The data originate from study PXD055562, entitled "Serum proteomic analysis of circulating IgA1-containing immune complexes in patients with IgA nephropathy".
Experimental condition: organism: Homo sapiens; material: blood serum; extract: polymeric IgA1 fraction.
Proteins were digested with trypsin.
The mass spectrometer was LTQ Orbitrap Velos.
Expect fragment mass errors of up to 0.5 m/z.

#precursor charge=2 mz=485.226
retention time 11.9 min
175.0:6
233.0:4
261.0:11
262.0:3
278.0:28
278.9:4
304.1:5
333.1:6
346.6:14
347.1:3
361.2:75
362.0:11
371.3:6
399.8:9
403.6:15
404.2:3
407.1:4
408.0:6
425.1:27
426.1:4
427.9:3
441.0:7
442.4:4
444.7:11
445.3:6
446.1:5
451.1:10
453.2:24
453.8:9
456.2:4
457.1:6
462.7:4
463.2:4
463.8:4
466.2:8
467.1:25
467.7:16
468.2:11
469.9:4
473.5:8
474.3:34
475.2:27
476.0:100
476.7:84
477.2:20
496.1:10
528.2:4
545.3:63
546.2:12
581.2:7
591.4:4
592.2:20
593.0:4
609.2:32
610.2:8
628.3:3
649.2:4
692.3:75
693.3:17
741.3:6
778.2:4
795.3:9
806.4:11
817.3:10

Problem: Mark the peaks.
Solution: y1 (175.0) | y2 (304.1) | y3 (361.2) | y4 (474.3) | y5 (545.3) | y6 (692.3) | y6++ (346.6) | y7 (806.4) | y7++ (403.6) | b2 (278.0) | b3 (425.1) | b4 (496.1) | b5 (609.2) | b7 (795.3) | y4-H2O (456.2) | y5-NH3 (528.2) | b2-NH3 (261.0) | b3-H2O (407.1) | b3-NH3 (408.0) | b5-NH3 (592.2) | b6-NH3 (649.2) | b7-NH3 (778.2) | a5 (581.2) | parent-H2O++ (476.0) | y3 M+1 (362.0) | b3 M+1 (426.1) | y5 M+1 (546.2) | b5-NH3 M+1 (593.0) | b5 M+1 (610.2) | y6 M+1 (693.3)

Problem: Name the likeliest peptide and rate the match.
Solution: YNM[Oxidation]ALGER
Posterior probability: 99%